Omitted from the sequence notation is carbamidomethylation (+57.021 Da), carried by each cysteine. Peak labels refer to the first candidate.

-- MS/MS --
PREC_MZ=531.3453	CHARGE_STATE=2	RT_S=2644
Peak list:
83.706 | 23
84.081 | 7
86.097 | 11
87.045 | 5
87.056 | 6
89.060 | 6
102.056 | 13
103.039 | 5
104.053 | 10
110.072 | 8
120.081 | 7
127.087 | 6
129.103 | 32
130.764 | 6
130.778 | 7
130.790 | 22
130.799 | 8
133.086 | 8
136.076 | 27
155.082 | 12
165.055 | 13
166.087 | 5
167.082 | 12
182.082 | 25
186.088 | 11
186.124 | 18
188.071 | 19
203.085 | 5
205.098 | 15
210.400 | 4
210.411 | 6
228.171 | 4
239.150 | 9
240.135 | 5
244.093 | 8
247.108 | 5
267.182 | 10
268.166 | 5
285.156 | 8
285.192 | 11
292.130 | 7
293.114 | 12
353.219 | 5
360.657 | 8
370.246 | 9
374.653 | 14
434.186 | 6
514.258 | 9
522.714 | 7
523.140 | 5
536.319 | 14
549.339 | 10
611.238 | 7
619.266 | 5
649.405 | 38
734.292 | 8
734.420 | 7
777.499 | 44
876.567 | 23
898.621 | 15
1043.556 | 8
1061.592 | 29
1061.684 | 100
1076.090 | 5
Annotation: 182.082 [y1], 536.319 [y4], 649.405 [y5], 777.499 [y6], 876.567 [y7], 186.124 [b2], 285.192 [b3], 267.182 [b3-H2O], 268.166 [b3-NH3], 1061.684 [precursor], 84.081 [imm(K-NH3)], 86.097 [imm(L/I)], 136.076 [imm(Y)]
Candidate: GKVKLVVRY [secure, 99%]
Elemental formula: C50H88N14O11 | Monoisotopic mass: 1060.6757 Da | Cleavages seen: 5 of 8 | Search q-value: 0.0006 | Observed mass: 1060.676 Da | Order taken from the database: G1-K2, V6-R8

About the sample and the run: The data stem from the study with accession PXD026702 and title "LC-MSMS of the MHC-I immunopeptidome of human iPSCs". The sample material stems from Homo sapiens. Recorded for this sample: strain: Fibro-iPSC; material: cells; treatment: interferon gamma; dose: 40 ng/mL; time: 72 hours; extract: MHC class I immunoprecipitation (W6/32). Undigested sample; no protease applied. MS instrument: Q Exactive HF.